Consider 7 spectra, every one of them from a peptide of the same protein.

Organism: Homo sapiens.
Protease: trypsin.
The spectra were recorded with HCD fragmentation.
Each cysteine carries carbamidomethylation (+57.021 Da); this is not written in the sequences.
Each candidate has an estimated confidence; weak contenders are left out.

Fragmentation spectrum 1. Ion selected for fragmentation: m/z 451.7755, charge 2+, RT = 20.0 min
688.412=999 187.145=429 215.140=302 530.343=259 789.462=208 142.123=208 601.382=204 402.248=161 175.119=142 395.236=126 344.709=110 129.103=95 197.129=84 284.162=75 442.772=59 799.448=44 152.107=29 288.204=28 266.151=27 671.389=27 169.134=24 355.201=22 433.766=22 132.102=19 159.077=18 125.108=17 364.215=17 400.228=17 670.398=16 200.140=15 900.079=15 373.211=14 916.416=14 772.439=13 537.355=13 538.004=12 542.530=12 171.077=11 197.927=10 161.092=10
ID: ITSAKNIR
Reliability: very high
Alternative assignments: n/a
Annotated peaks: 175.119 -> y1 | 288.204 -> y2 | 402.248 -> y3 | 530.343 -> y4 | 601.382 -> y5 | 688.412 -> y6 | 344.709 -> y6^2 | 789.462 -> y7 | 395.236 -> y7^2 | 215.140 -> b2 | 373.211 -> b4 | 670.398 -> y6-18 | 671.389 -> y6-17 | 772.439 -> y7-17 | 197.129 -> b2-18 | 284.162 -> b3-18 | 355.201 -> b4-18 | 187.145 -> a2 | 442.772 -> parent-18^2 | 159.077 -> internal-SA | 200.140 -> internal-AK

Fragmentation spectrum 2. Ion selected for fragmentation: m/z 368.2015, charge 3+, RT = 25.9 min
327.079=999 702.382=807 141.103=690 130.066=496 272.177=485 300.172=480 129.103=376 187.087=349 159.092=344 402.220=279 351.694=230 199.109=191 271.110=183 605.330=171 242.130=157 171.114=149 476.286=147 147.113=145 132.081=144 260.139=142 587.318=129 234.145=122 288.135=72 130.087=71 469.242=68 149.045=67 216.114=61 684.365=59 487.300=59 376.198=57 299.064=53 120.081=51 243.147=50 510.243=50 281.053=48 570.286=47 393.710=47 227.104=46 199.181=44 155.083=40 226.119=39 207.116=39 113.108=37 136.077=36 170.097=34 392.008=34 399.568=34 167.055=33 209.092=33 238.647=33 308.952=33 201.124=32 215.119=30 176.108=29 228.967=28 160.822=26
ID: LWTPENKSK
Reliability: very high
Alternative assignments: n/a
Annotated peaks: 147.113 -> y1 | 234.145 -> y2 | 476.286 -> y4 | 238.647 -> y4^2 | 605.330 -> y5 | 702.382 -> y6 | 351.694 -> y6^2 | 402.220 -> y7^2 | 300.172 -> b2 | 129.103 -> y1-18 | 130.087 -> y1-17 | 587.318 -> y5-18 | 684.365 -> y6-18 | 393.710 -> y7-17^2 | 272.177 -> a2 | 171.114 -> internal-TP-28 | 199.109 -> internal-TP | 209.092 -> internal-PE-18 | 227.104 -> internal-PE | 243.147 -> internal-NK | 260.139 -> internal-WT-28 | 288.135 -> internal-WT | 469.242 -> internal-PENK | 159.092 -> Imm-W

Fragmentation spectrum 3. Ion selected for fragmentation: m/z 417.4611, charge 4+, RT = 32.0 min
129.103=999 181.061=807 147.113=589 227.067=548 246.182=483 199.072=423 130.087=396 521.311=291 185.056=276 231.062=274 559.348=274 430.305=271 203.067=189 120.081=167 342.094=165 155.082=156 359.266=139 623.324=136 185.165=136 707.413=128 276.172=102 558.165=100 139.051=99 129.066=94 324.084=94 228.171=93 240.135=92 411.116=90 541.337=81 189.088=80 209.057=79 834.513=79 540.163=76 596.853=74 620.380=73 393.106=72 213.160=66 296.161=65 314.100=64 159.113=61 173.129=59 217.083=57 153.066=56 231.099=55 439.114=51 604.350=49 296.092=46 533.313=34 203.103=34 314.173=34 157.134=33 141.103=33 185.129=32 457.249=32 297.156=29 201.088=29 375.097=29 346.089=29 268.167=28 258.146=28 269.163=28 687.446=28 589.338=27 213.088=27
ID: EDDDTEKFKEAIVK
Reliability: very high
Alternative assignments: n/a
Annotated peaks: 147.113 -> y1 | 246.182 -> y2 | 359.266 -> y3 | 430.305 -> y4 | 559.348 -> y5 | 687.446 -> y6 | 834.513 -> y7 | 596.853 -> y10^2 | 129.103 -> y1-18 | 130.087 -> y1-17 | 228.171 -> y2-18 | 541.337 -> y5-18 | 227.067 -> b2-18 | 342.094 -> b3-18 | 558.165 -> b5-18 | 217.083 -> a2 | 296.161 -> internal-EAI-18 | 314.173 -> internal-EAI | 346.089 -> internal-DDD | 533.313 -> internal-EKFK | 120.081 -> Imm-F

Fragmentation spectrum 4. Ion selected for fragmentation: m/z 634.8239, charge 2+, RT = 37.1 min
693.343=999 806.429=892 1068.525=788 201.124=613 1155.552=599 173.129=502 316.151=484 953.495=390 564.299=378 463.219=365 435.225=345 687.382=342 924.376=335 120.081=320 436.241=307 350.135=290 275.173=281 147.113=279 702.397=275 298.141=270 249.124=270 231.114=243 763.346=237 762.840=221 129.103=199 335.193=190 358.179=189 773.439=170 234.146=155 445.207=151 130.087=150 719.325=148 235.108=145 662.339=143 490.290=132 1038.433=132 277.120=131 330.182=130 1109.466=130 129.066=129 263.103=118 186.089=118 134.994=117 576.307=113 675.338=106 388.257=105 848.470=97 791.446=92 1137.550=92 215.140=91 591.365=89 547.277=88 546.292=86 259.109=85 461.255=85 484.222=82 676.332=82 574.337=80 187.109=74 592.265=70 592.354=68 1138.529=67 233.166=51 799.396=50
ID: ISDFLQ[+0.9840]QTTSK
Reliability: very high
Alternative assignments: n/a
Annotated peaks: 147.113 -> y1 | 234.146 -> y2 | 335.193 -> y3 | 436.241 -> y4 | 564.299 -> y5 | 693.343 -> y6 | 806.429 -> y7 | 953.495 -> y8 | 1068.525 -> y9 | 1155.552 -> y10 | 201.124 -> b2 | 316.151 -> b3 | 463.219 -> b4 | 576.307 -> b5 | 129.103 -> y1-18 | 130.087 -> y1-17 | 546.292 -> y5-18 | 547.277 -> y5-17 | 675.338 -> y6-18 | 1137.550 -> y10-18 | 1138.529 -> y10-17 | 298.141 -> b3-18 | 445.207 -> b4-18 | 173.129 -> a2 | 435.225 -> a4 | 235.108 -> internal-DF-28 | 263.103 -> internal-DF | 350.135 -> internal-SDF | 120.081 -> Imm-F

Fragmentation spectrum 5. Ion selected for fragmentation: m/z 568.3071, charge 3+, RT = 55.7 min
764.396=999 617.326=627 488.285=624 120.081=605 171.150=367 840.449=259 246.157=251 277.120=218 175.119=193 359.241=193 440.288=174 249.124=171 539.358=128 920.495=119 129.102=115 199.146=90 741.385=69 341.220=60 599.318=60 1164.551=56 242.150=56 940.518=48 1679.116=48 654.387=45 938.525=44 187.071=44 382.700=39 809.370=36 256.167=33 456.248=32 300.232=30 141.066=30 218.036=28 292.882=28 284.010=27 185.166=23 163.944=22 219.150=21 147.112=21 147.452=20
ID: VVGALVDQ[+0.9840]GVFEELAR
Reliability: very high
Alternative assignments: n/a
Annotated peaks: 175.119 -> y1 | 246.157 -> y2 | 359.241 -> y3 | 488.285 -> y4 | 617.326 -> y5 | 764.396 -> y6 | 382.700 -> y6^2 | 920.495 -> y8 | 1164.551 -> y10 | 199.146 -> b2 | 256.167 -> b3 | 440.288 -> b5 | 539.358 -> b6 | 654.387 -> b7 | 840.449 -> b9 | 599.318 -> y5-18 | 171.150 -> a2 | 187.071 -> internal-Q[+0.9840]G | 242.150 -> internal-GAL | 249.124 -> internal-FE-28 | 277.120 -> internal-FE | 341.220 -> internal-VGAL | 120.081 -> Imm-F

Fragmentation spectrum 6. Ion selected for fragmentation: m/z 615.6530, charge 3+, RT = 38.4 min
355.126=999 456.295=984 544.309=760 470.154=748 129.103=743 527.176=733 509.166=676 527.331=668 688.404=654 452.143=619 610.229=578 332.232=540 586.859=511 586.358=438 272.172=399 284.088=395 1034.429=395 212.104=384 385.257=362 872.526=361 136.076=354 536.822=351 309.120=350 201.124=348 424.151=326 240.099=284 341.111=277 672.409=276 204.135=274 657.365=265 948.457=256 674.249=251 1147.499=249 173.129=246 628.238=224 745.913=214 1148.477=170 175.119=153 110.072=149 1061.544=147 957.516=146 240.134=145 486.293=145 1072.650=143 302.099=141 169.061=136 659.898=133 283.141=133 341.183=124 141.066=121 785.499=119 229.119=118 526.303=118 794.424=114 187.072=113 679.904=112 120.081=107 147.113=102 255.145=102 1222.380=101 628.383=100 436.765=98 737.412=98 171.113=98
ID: [-17.0265]-QGADDGFVTVSLKPDKGK
Reliability: very high
Alternative assignments: n/a
Annotated peaks: 147.113 -> y1 | 204.135 -> y2 | 332.232 -> y3 | 544.309 -> y5 | 672.409 -> y6 | 785.499 -> y7 | 872.526 -> y8 | 436.765 -> y8^2 | 486.293 -> y9^2 | 1072.650 -> y10 | 536.822 -> y10^2 | 586.358 -> y11^2 | 659.898 -> y12^2 | 688.404 -> y13^2 | 745.913 -> y14^2 | 169.061 -> b2 | 240.099 -> b3 | 355.126 -> b4 | 470.154 -> b5 | 527.176 -> b6 | 674.249 -> b7 | 129.103 -> y1-18 | 526.303 -> y5-18 | 737.412 -> y14-17^2 | 794.424 -> y15-18^2 | 452.143 -> b5-18 | 509.166 -> b6-18 | 141.066 -> a2 | 212.104 -> a3 | 173.129 -> internal-VT-28 | 187.072 -> internal-AD | 201.124 -> internal-VT | 302.099 -> internal-ADD | 341.183 -> internal-KPD | 120.081 -> Imm-F | 586.859 -> y11^2 M+1

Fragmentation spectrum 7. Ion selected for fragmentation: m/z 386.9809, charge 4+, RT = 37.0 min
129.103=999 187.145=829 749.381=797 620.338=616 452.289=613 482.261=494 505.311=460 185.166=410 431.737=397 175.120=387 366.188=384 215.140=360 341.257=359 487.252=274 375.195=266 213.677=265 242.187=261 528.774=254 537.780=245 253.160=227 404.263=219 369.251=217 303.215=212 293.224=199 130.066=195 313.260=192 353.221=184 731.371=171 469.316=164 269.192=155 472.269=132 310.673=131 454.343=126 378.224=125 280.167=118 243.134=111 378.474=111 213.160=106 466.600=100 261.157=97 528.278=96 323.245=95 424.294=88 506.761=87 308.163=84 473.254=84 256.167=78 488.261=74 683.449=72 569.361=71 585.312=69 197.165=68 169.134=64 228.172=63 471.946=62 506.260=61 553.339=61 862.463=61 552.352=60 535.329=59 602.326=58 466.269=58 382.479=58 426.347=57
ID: LKVIQTLEDTTKR
Reliability: very high
Alternative assignments: n/a
Annotated peaks: 175.120 -> y1 | 303.215 -> y2 | 404.263 -> y3 | 505.311 -> y4 | 253.160 -> y4^2 | 620.338 -> y5 | 310.673 -> y5^2 | 749.381 -> y6 | 375.195 -> y6^2 | 862.463 -> y7 | 431.737 -> y7^2 | 482.261 -> y8^2 | 242.187 -> b2 | 341.257 -> b3 | 454.343 -> b4 | 683.449 -> b6 | 602.326 -> y5-18 | 731.371 -> y6-18 | 366.188 -> y6-18^2 | 473.254 -> y8-18^2 | 537.780 -> y9-17^2 | 323.245 -> b3-18 | 313.260 -> a3 | 426.347 -> a4 | 382.479 -> parent-18^4 | 185.166 -> internal-VI-28 | 187.145 -> internal-TL-28 | 213.160 -> internal-VI | 215.140 -> internal-TL | 228.172 -> internal-KV | 243.134 -> internal-LE | 469.316 -> internal-KVIQ

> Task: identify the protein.
TBC1 domain family member 9 (TBC1D9, Q6ZT07).

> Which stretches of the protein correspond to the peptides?
EDDDTEKFKEAIVK (134-147), ISDFLQQTTSK (395-405), VVGALVDQGVFEELAR (639-654), LKVIQTLEDTTKR (798-810), QGADDGFVTVSLKPDKGK (976-993), LWTPENKSK (1006-1014), ITSAKNIR (1240-1247).

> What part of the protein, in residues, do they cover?
Sequence coverage is 7% (89 of 1266 residues).